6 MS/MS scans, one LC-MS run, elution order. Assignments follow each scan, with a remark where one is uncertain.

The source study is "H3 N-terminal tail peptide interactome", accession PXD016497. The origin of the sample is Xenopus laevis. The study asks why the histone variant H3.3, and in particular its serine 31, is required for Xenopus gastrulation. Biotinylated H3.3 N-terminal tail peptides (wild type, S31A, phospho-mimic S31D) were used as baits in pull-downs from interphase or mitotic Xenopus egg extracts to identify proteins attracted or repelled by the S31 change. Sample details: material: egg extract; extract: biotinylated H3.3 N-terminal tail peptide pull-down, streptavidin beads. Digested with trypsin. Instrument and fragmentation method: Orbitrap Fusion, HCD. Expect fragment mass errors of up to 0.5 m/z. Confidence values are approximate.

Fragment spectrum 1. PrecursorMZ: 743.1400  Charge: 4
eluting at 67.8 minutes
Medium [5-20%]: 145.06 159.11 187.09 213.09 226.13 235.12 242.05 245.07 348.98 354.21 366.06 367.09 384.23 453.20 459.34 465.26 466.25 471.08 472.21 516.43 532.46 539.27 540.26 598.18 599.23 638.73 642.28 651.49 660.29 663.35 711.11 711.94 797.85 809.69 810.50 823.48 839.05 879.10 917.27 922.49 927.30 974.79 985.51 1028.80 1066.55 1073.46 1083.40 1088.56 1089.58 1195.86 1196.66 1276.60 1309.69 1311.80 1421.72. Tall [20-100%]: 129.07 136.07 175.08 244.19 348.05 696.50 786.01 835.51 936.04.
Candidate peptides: {"DSYVLLNDGNKMPVIGYGTYAPQKVPK via the M+2 peak": "98%"}
Bond coverage: 11 of 26; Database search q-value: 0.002; Precursor neutral mass: 2968.531 Da (M+2 peak)
Interpreted peaks: [(129.07, "y1-H2O"), (136.07, "imm(Y)"), (175.08, "a2"), (226.13, "y2-H2O"), (244.19, "y2"), (348.05, "b3-H2O"), (366.06, "b3"), (384.23, "y7++"), (465.26, "b4"), (471.08, "y4"), (516.43, "y9++"), (540.26, "y15+++"), (696.50, "y6"), (797.85, "y22+++"), (809.69, "y15++"), (835.51, "y23+++"), (1088.56, "y10"), (1195.86, "y22++"), (1421.72, "y13")]

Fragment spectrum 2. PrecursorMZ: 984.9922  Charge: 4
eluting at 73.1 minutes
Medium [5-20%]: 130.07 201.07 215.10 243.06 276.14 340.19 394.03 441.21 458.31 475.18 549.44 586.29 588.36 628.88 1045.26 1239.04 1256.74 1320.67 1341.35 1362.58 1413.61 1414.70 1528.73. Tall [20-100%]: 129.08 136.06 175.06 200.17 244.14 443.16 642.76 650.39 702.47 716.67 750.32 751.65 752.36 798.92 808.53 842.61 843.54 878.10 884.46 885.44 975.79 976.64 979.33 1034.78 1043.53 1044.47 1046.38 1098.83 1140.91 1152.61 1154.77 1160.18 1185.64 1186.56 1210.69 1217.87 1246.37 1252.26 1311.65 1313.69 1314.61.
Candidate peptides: {"AKGPFTTDSHQ[Deamidated]NFALSFQLTDVNTGASLTPHQTFVR via the M+2 peak": "30%", "AKGPFTTDSHQN[Deamidated]FALSFQLTDVNTGASLTPHQTFVR via the M+2 peak": "20%", "AKGPFTTDSHQNFALSFQ[Deamidated]LTDVNTGASLTPHQTFVR via the M+2 peak": "20%", "AKGPFTTDSHQNFALSFQLTDVN[Deamidated]TGASLTPHQTFVR via the M+2 peak": "15%"}
Precursor neutral mass: 3935.940 Da (M+2 peak)
Interpreted peaks (first sequence): [(129.08, "b3++"), (175.06, "y1"), (200.17, "b2"), (586.29, "b11++"), (628.88, "y11++"), (650.39, "y5"), (716.67, "b13++"), (752.36, "b14++"), (884.46, "y7"), (885.44, "y7 isotope"), (979.33, "y18++"), (1043.53, "y19++"), (1046.38, "b19++"), (1098.83, "y9"), (1154.77, "b21++"), (1160.18, "y21++"), (1185.64, "y10"), (1186.56, "y10 isotope"), (1252.26, "y23++ or b23-H2O++"), (1256.74, "y11"), (1311.65, "b24++"), (1313.69, "y12"), (1414.70, "y13"), (1528.73, "y14")]

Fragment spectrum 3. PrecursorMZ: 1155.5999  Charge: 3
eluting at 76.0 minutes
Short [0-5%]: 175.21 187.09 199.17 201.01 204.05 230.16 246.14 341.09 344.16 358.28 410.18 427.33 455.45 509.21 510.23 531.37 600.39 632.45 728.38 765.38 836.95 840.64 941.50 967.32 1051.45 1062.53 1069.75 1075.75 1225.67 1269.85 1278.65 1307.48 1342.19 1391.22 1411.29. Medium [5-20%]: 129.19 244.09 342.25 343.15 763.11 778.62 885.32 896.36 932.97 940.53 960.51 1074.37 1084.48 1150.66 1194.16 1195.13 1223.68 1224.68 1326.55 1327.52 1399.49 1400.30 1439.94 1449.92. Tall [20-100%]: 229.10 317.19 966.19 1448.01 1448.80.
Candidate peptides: {"VEILDPPSGAVPGDRITFQTFPGEPDKELNPK via the M+1 peak": "85%"}
Bond coverage: 11 of 31; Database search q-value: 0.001; Precursor neutral mass: 3463.778 Da (M+1 peak)
Interpreted peaks: [(129.19, "y1-H2O"), (229.10, "b2"), (244.09, "y2"), (342.25, "b3"), (358.28, "y3"), (427.33, "a4"), (600.39, "y5"), (728.38, "y6"), (932.97, "b18++"), (940.53, "y8"), (941.50, "y8 isotope"), (1223.68, "y11"), (1278.65, "y23++"), (1448.01, "y27++")]

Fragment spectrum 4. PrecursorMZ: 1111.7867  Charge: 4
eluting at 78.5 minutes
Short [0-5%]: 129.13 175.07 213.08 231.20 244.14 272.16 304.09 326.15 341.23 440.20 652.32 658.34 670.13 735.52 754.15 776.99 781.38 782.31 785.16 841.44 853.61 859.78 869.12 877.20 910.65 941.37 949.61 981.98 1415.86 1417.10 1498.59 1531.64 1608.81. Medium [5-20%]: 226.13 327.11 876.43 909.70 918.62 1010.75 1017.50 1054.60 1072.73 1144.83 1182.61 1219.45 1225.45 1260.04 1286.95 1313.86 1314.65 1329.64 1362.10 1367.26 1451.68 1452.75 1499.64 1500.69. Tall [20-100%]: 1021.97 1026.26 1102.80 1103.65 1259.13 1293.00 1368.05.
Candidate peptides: {"ETLPQTTQNTDGQSNTTPTSHPSPSEYVEVLQSLSRVEER via the M+1 peak": "85%"}
Bond coverage: 8 of 39; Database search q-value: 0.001; Precursor neutral mass: 4443.118 Da (M+1 peak)
Interpreted peaks: [(175.07, "y1"), (213.08, "b2-H2O"), (231.20, "b2"), (304.09, "y2"), (326.15, "b3-H2O"), (652.32, "b6-H2O"), (658.34, "y11++"), (876.43, "y23+++"), (918.62, "y15++"), (1010.75, "y17++ or y27+++"), (1102.80, "y19++"), (1182.61, "y32+++"), (1313.86, "y23++")]

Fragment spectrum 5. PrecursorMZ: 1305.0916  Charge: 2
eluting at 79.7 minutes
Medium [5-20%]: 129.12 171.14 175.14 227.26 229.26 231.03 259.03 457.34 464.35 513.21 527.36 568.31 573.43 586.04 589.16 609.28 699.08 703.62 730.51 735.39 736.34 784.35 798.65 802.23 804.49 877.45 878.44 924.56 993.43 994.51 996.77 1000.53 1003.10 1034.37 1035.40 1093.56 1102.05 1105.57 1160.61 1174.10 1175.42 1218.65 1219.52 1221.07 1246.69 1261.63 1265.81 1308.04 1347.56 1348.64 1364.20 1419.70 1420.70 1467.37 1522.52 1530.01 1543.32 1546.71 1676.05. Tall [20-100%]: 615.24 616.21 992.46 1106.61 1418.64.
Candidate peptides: {"VVEETEDMEQAELIDFDPSQQR via the M+1 peak": "98%"}
Bond coverage: 12 of 21; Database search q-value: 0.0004; Precursor neutral mass: 2608.169 Da (M+1 peak)
Interpreted peaks: [(171.14, "a2"), (175.14, "y1"), (457.34, "b4"), (615.24, "y5"), (616.21, "y5 isotope"), (730.51, "y6"), (784.35, "b7-H2O"), (802.23, "b7"), (877.45, "y7"), (878.44, "y7 isotope"), (992.46, "y8"), (993.43, "y8 isotope"), (1034.37, "a9"), (1105.57, "y9"), (1218.65, "y10"), (1219.52, "y10 isotope"), (1261.63, "b11"), (1347.56, "y11"), (1348.64, "y11 isotope"), (1418.64, "y12"), (1419.70, "y12 isotope"), (1546.71, "y13")]

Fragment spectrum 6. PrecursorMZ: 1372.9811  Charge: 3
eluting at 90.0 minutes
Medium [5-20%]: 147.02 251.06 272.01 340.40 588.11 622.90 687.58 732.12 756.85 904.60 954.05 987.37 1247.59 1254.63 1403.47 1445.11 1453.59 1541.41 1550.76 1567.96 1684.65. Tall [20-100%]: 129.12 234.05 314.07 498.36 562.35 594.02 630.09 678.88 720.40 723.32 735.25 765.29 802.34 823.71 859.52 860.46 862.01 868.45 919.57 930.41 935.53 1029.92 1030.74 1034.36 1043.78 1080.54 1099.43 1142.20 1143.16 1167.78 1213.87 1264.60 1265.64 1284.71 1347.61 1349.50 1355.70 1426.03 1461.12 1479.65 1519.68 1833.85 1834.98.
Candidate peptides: {"SNDRWSLAGGTTQAMSAVPESTTNSSQSPSPFAGFVDISK via the M+1 peak": "85%"}
Bond coverage: 11 of 39; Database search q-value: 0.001; Precursor neutral mass: 4115.921 Da (M+1 peak)
Interpreted peaks: [(129.12, "y1-H2O"), (147.02, "y1"), (234.05, "y2"), (723.32, "b14++"), (765.29, "y7"), (859.52, "b7"), (860.46, "b7 isotope"), (930.41, "b8"), (987.37, "b9"), (1080.54, "y10"), (1142.20, "y22++"), (1247.59, "y12-NH3"), (1264.60, "y12"), (1265.64, "y12 isotope"), (1479.65, "y14"), (1833.85, "b18")]